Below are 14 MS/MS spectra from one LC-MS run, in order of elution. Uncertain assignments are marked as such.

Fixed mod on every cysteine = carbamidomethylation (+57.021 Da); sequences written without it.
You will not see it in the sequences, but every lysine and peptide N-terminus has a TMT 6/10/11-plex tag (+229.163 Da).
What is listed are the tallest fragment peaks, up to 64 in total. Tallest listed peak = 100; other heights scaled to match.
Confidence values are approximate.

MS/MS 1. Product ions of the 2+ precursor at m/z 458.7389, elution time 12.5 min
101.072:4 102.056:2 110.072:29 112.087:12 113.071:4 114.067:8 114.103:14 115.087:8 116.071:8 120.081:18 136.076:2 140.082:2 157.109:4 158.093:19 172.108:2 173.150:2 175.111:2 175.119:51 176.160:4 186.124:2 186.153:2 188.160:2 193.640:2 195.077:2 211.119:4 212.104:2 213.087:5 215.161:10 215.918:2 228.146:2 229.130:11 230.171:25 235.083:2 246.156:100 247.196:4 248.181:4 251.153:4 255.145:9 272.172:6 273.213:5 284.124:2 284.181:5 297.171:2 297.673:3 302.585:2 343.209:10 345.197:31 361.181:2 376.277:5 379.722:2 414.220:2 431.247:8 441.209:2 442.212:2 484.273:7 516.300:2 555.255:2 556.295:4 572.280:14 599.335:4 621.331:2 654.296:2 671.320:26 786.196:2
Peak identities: nothing assigned
Best match: no confident match

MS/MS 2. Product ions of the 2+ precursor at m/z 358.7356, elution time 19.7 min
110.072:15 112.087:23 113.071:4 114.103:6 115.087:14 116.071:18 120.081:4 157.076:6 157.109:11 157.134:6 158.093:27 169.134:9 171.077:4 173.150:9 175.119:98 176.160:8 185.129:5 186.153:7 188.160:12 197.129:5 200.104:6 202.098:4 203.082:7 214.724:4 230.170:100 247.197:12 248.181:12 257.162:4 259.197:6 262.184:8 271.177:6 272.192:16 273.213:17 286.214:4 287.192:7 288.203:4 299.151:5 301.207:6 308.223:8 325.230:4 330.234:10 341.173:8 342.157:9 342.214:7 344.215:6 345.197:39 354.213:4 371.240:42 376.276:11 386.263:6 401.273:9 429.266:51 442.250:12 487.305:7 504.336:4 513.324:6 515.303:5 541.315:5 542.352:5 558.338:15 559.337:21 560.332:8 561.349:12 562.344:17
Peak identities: nothing assigned
Best match: unidentified

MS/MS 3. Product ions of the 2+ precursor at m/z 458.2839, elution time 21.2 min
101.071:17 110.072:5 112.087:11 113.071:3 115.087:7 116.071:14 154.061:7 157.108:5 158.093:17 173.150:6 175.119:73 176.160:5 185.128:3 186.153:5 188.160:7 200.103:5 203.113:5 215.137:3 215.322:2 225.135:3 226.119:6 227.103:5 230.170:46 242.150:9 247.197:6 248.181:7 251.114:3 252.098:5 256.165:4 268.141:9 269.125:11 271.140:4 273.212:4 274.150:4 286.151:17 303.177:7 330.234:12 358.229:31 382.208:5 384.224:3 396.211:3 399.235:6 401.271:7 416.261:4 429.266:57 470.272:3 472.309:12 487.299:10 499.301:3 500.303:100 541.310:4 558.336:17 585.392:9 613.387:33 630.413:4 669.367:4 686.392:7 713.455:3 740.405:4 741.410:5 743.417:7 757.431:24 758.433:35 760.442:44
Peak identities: nothing assigned
Best match: none found

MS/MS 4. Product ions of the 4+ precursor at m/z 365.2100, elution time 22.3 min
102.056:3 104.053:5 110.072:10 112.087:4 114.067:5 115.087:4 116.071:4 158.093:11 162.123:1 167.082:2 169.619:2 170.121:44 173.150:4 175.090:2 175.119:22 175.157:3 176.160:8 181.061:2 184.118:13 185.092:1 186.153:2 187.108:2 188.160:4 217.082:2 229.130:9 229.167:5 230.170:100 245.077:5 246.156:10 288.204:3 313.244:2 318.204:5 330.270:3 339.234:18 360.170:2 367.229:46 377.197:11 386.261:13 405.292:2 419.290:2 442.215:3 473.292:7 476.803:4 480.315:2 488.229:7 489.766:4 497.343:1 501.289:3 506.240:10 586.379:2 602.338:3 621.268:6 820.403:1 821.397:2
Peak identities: nothing assigned
Best match: no peptide assigned

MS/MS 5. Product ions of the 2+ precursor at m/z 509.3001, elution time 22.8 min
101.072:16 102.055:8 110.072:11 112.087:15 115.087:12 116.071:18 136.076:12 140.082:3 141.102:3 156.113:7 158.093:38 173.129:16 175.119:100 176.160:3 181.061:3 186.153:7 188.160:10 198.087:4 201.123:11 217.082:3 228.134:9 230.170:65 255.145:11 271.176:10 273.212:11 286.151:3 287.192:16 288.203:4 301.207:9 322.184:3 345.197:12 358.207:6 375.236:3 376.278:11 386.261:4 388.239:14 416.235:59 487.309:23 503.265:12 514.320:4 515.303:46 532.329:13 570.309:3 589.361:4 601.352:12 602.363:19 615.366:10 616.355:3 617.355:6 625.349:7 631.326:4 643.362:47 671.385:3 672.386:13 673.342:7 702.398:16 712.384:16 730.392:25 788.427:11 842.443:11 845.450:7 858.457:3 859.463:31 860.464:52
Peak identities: 175.119 = y1; 288.203 = y2; 375.236 = y3; 602.363 = y5; 287.192 = b1; 416.235 = b2; 515.303 = b3; 643.362 = b4; 730.392 = b5; 158.093 = y1-NH3; 271.176 = y2-NH3; 358.207 = y3-NH3; 625.349 = b4-H2O; 712.384 = b5-H2O; 388.239 = a2; 487.309 = a3; 615.366 = a4; 702.398 = a5; 173.129 = SI-CO internal; 201.123 = SI internal; 228.134 = VQ internal; 101.072 = Q immonium; 102.055 = E immonium; 112.087 = R-NH3 immonium; 230.170 = whole tag
Best match: GEVQSIR
Estimated confidence: 0.75

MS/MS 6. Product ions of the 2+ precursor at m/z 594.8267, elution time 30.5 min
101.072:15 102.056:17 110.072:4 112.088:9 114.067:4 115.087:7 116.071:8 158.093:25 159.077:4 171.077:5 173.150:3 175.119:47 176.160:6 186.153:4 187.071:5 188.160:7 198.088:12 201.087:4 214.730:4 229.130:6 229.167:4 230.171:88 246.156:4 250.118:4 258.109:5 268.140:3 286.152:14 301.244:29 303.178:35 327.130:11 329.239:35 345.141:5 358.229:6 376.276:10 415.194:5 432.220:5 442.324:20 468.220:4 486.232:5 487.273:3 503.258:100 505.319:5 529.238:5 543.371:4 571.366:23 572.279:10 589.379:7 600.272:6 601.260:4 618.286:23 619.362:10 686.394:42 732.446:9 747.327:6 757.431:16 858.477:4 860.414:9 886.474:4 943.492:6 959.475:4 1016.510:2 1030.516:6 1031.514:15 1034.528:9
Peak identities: nothing assigned
Best match: unidentified

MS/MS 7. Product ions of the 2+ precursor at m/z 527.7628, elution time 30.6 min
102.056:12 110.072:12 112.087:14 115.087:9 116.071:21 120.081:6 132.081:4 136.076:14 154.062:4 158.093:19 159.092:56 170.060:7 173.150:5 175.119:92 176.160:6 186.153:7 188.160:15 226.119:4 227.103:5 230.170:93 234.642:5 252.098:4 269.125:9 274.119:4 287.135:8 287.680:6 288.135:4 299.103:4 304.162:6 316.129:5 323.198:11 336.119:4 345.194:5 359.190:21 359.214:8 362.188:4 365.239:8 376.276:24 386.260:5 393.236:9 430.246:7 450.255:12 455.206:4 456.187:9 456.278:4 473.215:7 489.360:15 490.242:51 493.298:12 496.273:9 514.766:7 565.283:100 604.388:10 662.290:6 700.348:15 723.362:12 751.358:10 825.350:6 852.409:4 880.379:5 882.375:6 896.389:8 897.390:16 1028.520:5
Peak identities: nothing assigned
Best match: no reliable match

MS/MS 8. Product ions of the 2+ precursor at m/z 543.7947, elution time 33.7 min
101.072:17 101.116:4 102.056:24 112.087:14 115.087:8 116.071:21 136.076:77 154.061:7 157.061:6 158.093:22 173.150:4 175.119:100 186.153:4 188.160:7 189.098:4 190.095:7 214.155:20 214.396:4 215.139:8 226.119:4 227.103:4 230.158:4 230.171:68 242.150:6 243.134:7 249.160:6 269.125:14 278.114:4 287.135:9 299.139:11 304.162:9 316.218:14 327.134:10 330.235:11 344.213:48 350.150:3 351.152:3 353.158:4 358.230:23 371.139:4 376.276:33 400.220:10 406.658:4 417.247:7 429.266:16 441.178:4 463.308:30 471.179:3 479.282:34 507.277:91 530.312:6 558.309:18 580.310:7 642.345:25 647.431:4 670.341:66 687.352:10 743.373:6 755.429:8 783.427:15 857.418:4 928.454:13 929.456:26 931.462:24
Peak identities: nothing assigned
Best match: unidentified

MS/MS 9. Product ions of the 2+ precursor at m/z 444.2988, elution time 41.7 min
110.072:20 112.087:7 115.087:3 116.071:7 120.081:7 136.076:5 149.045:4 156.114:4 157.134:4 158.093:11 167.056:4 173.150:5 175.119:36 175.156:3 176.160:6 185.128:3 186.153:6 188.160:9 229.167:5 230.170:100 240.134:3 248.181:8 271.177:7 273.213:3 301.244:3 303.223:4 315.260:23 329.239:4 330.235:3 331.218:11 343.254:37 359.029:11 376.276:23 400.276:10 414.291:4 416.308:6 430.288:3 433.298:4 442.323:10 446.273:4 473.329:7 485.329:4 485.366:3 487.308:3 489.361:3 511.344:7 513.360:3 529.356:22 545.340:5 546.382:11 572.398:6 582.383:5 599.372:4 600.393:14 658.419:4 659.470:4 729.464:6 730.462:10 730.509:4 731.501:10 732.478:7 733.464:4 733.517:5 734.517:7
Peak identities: nothing assigned
Best match: unknown

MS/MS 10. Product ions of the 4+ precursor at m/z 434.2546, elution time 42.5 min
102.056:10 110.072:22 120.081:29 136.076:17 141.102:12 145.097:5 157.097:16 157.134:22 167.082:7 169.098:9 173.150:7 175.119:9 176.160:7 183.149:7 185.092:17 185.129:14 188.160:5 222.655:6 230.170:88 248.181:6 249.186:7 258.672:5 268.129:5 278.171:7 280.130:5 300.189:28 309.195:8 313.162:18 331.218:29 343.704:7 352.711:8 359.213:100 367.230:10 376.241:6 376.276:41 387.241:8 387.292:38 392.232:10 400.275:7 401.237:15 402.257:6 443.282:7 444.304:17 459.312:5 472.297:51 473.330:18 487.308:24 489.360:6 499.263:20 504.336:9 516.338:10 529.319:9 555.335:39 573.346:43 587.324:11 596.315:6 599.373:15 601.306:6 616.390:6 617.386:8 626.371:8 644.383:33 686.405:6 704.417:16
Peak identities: nothing assigned
Best match: unidentified

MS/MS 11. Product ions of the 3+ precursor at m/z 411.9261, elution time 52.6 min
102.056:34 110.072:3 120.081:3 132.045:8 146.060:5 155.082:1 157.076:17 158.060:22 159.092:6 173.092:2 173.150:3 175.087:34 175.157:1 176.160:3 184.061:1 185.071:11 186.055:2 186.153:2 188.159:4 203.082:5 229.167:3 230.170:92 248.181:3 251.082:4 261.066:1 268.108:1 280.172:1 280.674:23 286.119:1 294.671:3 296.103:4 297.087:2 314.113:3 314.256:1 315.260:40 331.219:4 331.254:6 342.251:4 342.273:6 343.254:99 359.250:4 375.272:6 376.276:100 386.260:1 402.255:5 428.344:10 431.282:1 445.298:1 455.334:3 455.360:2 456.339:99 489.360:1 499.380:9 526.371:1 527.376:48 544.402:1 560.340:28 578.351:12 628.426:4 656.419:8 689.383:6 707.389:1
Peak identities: nothing assigned
Best match: unidentified

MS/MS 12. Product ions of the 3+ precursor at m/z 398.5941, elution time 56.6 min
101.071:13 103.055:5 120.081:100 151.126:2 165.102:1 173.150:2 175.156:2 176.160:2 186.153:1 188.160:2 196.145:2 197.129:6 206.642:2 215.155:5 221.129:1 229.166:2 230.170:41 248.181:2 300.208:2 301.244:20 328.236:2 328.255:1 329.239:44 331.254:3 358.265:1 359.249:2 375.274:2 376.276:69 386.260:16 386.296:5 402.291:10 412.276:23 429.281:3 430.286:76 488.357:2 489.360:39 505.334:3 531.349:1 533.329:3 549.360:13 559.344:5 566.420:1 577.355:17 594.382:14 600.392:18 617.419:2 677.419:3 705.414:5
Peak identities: nothing assigned
Best match: no reliable match

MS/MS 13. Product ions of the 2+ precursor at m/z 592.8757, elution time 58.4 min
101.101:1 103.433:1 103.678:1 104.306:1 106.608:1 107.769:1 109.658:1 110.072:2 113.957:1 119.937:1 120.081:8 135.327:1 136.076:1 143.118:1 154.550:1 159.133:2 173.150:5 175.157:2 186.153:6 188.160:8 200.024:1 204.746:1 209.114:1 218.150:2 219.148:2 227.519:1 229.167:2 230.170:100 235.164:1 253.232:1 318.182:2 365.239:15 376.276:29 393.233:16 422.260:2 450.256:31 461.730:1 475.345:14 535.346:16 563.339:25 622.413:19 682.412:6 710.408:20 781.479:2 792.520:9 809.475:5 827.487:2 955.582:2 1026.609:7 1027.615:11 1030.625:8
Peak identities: nothing assigned
Best match: unknown

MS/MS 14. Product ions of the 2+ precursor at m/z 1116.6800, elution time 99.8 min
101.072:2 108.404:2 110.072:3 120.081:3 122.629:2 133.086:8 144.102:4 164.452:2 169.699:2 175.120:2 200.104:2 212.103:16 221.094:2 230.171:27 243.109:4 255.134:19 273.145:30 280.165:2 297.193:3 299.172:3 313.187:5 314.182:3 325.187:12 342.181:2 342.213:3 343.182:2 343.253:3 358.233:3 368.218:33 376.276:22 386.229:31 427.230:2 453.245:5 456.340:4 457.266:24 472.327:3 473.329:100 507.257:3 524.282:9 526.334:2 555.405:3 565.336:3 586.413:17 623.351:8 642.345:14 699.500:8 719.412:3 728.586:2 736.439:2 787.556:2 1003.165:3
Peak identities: nothing assigned
Best match: no confident match

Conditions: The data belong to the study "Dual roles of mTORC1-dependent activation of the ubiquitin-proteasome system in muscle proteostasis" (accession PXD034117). Sample source (organism): Mus musculus. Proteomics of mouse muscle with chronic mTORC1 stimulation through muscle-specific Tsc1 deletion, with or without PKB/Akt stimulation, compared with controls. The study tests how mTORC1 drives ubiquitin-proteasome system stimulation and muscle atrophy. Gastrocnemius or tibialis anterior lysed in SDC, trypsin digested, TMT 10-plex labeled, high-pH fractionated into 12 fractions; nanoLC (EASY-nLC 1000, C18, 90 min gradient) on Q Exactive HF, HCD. Conditions of this sample: material: skeletal muscle. enzyme=trypsin. The instrument in this experiment was Q Exactive HF.